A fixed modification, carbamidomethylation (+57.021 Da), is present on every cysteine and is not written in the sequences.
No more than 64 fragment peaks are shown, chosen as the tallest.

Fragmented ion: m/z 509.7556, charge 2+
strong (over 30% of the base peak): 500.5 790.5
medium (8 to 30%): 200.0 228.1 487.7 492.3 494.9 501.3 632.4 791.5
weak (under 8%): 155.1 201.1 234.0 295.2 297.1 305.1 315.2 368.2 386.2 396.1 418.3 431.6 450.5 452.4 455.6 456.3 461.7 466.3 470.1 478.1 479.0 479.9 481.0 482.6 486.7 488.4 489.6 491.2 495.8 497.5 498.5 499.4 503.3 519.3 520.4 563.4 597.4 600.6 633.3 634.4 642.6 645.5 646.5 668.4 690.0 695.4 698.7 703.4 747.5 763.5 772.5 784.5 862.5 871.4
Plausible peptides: {"[+43.0058]-LVEAGETEK": "uncertain"}
Observed mass: 1017.497 Da
Interpreted peaks:
ion	m/z
y5	563.4
y7	763.5
y8	862.5
b4	456.3
y4-H2O	488.4
a2	228.1
precursor-H2O++	500.5

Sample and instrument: This sample is of Bacillus subtilis subsp. subtilis str. 168 origin. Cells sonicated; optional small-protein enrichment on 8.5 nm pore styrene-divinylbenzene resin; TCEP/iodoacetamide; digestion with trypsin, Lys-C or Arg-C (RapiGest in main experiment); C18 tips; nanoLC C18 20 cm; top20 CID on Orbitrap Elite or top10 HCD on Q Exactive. The sample: strain: 168 trp+; material: cells; extract: Lys-C digest; method: LTQ Orbitrap Elite, CID. Digestion of the proteins employed trypsin. How were the ions fragmented? By CID. Fragments were measured at unit resolution, so match them within 0.5 m/z.